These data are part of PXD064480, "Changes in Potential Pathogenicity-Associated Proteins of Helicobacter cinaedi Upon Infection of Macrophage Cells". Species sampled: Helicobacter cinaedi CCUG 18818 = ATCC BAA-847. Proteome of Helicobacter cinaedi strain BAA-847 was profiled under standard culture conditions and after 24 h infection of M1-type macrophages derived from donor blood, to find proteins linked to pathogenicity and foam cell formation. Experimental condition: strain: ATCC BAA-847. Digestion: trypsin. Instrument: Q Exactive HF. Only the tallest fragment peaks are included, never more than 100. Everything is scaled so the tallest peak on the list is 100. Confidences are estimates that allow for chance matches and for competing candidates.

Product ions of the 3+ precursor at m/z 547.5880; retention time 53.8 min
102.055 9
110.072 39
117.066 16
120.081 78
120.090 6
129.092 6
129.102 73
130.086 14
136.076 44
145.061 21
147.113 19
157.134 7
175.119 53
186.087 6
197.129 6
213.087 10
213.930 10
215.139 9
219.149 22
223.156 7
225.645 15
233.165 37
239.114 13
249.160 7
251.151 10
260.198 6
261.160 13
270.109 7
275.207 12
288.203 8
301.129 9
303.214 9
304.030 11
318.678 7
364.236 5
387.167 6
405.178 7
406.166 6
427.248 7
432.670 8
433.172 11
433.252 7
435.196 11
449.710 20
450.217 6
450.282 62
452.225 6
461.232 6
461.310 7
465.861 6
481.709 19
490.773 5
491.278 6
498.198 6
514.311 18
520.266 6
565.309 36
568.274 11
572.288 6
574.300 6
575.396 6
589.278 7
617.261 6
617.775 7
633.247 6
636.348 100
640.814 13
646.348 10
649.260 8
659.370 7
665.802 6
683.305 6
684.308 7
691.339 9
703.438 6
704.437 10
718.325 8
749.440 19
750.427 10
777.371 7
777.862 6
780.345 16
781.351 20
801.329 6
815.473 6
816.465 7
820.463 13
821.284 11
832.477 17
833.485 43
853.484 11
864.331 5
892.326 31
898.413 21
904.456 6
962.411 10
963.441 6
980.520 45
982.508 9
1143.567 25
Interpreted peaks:
m/z 175.119: y1 +R
m/z 303.214: y2 +K
m/z 450.282: y3 +F
m/z 225.645: y3^2
m/z 565.309: y4 +D
m/z 636.348: y5 +A
m/z 318.678: y5^2
m/z 749.440: y6 +I
m/z 820.463: y7 +A
m/z 1143.567: y9 +YC(+57.02)
m/z 572.288: y9^2
m/z 640.814: y10^2 +H
m/z 691.339: y11^2 +T
m/z 777.371: y13^2 +GN(+0.98)
m/z 145.061: b2 +SG
m/z 498.198: b5 +N(+0.98)TH
m/z 821.284: b7 +YC(+57.02)
m/z 892.326: b8 +A
m/z 433.252: y3-NH3
m/z 117.066: a2
m/z 864.331: a8
m/z 239.114: internal-TH
m/z 301.129: internal-HY
m/z 110.072: immonium H
m/z 120.081: immonium F
m/z 136.076: immonium Y
Proposed peptides:
1) SGN(+0.98)THYC(+57.02)AIADFKR - confident
Mass error: +0.5 ppm
Backbone bonds with an ion: 12 of 13
Organism: Helicobacter cinaedi
Precursor neutral mass: 1639.742 Da
Order not fixed by the main ion series: Y6-C7